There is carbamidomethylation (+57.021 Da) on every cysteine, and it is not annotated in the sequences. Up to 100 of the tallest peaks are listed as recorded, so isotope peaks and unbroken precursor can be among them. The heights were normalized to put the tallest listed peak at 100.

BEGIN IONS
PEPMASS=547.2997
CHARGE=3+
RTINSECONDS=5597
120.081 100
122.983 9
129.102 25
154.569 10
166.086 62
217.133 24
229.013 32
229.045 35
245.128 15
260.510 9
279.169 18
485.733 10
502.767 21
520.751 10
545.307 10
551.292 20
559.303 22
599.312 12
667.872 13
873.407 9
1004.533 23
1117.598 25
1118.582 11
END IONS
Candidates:
  KVKDTFNGNLPFLF: probable
Chemical formula: C79H118N18O20
Calculated mass: 1638.8770 Da
Bonds covered: 4 of 13
Species: Homo sapiens
Observed mass: 1638.877 Da
Ions assigned:
- immonium F, 120.08
- y1, 166.09
- b10, 1117.60
- internal-PF-CO, 217.13
- b10^2, 559.30
- b9^2, 502.77
- y2, 279.17
- internal-PF, 245.13
- b11-NH3^2, 599.31

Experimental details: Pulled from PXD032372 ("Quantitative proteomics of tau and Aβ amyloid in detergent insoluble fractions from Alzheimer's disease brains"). The sample derives from Homo sapiens. Experimental condition: material: frontal cortex; clinical group: Alzheimer's disease. Protein cleavage by Lys-N. For these measurements the instrument was Orbitrap Eclipse and fragmentation was done by HCD.